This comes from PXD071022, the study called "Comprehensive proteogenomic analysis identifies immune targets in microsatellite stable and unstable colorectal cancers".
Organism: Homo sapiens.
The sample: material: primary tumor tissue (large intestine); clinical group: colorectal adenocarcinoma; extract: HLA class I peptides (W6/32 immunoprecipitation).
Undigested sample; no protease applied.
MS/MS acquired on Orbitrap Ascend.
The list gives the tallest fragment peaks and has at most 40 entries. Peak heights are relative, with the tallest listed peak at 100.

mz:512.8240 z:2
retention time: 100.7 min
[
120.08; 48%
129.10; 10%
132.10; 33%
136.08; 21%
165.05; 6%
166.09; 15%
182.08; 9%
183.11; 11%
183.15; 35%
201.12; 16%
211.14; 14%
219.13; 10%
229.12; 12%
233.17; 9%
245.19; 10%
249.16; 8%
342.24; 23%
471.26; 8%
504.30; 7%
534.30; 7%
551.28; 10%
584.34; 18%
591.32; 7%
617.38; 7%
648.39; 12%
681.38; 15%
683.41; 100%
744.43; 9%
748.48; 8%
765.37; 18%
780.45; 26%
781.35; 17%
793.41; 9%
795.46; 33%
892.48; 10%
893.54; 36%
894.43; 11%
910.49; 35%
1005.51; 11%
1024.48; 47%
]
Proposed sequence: KDNLIVPIL [good, 95%]
Molecular formula: C48H85N11O13 | Mass error: +0.6 ppm | Intensity explained: 30% | Bond coverage: 5 of 8 | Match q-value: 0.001 | Protein match: MOB-like protein phocein (MOB4, Q9Y3A3) | Order not fixed by the main ion series: K1-L4
Fragment assignments: 132.10 y1+ | 245.19 y2+ | 342.24 y3+ | 471.26 b4+ | 584.34 b5+ | 683.41 b6+ | 893.54 b8+